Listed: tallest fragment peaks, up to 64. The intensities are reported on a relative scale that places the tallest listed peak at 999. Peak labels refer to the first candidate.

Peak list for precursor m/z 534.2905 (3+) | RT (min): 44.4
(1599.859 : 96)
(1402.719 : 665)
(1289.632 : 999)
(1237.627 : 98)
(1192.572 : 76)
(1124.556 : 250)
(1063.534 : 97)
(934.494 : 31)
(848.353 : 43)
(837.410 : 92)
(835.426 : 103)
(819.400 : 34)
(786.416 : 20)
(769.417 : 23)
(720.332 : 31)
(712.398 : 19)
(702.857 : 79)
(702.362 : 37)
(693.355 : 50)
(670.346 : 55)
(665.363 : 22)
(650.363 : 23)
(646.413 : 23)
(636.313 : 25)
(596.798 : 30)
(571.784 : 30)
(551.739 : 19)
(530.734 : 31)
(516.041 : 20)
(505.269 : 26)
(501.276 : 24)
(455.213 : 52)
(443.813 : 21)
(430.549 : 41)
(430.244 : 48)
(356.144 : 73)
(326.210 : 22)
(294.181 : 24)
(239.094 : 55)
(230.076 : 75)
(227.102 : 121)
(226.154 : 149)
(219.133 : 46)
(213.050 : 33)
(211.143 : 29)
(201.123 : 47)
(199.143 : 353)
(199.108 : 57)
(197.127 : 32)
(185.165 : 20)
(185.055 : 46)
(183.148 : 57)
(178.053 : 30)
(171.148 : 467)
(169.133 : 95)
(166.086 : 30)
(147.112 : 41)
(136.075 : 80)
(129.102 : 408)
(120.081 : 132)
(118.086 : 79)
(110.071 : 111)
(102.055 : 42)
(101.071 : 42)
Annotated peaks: 102.055: Imm-E; 120.081: Imm-F; 166.086: y1; 171.148: a2; 183.148: int. LP-CO; 199.108: int. PE-CO; 199.143: b2; 211.143: int. LP; 226.154: int. PK; 227.102: int. PE; 230.076: int. DN; 294.181: y2; 356.144: int. PEE; 430.549: y11(3+); 455.213: int. PEEV; 505.269: y4; 596.798: y10(2+); 636.313: y11-H2O(2+); 693.355: y12-NH3(2+); 835.426: y7; 934.494: y8; 1063.534: y9; 1192.572: y10; 1289.632: y11; 1402.719: y12
Sequence: VVLPEEVSKDNPKF (99%)
Mods: none | Mass error: -0.7 ppm | Intensity explained: 62% | Bonds covered: 9 of 13 | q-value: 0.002 | From protein: Clusterin (Clu, Q06890) | Protein positions: 416-429 | Species: Mus musculus | Observed mass: 1599.850 Da | Residues the ladder does not order: S8-D10, N11-P12

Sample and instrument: organism=Mus musculus. FACS-sorted cells or tissue homogenised in 6 M guanidine HCl, 80% acetonitrile precipitation, HLB µElution SPE, reduction and alkylation; nano-flow LC-MS/MS on Q Exactive Plus, data-dependent acquisition, PEAKS identification. Protease treatment was omitted before the peptides were measured.